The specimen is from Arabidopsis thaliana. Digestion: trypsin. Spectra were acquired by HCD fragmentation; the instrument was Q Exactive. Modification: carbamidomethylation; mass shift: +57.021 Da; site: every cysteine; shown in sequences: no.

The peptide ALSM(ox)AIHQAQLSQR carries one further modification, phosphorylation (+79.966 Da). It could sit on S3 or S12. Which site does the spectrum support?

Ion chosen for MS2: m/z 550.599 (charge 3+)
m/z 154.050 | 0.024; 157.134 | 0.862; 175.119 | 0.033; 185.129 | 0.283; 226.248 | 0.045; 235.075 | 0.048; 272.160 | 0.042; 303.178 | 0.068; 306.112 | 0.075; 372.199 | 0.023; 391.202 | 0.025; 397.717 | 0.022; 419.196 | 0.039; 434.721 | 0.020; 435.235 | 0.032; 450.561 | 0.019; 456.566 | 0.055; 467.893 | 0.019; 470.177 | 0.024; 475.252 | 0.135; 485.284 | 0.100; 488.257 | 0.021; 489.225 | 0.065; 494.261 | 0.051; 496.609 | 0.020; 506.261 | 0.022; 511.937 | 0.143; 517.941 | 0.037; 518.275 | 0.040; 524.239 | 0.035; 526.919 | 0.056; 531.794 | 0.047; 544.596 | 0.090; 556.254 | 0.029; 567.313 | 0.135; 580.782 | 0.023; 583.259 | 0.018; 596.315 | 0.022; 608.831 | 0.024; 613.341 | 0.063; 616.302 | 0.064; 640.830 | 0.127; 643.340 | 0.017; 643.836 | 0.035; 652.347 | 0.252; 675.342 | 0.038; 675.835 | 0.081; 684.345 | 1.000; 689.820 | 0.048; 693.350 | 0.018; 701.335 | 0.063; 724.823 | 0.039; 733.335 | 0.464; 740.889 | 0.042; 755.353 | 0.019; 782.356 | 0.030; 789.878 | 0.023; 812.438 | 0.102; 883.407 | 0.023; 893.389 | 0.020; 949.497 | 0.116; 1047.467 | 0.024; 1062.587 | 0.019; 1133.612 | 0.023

The modified site is S12, giving ALSM(ox)AIHQAQLS(ph)QR. With the modification on S12 there is a fit to b3 at 272.160, y10++ at 616.302 and y11++ at 689.820; with it on S3 there is not.

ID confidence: 0.99
Peak labels: {"a2": 157.134, "y1": 175.119, "b2": 185.129, "int. SM(ox)": 235.075, "b3": 272.160, "y2": 303.178, "int. SM(ox)A": 306.112, "y3-H3PO4": 372.199, "a4": 391.202, "b4": 419.196, "b8++": 434.721, "y3": 470.177, "y8-H3PO4++": 475.252, "y4-H3PO4": 485.284, "y12+++": 489.225, "parent-H3PO4+++": 517.941, "parent-H3PO4+++ 13C": 518.275, "y8++": 524.239, "y13+++": 526.919, "y9-H3PO4++": 531.794, "parent-H2O+++": 544.596, "y10-H3PO4++": 567.313, "y9++": 580.782, "y4": 583.259, "y5-H3PO4": 613.341, "y10++": 616.302, "y11-H3PO4++": 640.830, "y12-H3PO4++": 684.345, "y11++": 689.820, "y12-CH4SO++": 701.335, "y12-NH3++": 724.823, "y12++": 733.335, "y13-H3PO4++": 740.889, "y6": 782.356, "y13++": 789.878, "y7-H3PO4": 812.438, "y7-NH3": 893.389, "y8-H3PO4": 949.497, "y8": 1047.467, "y9-H3PO4": 1062.587, "y10-H3PO4": 1133.612}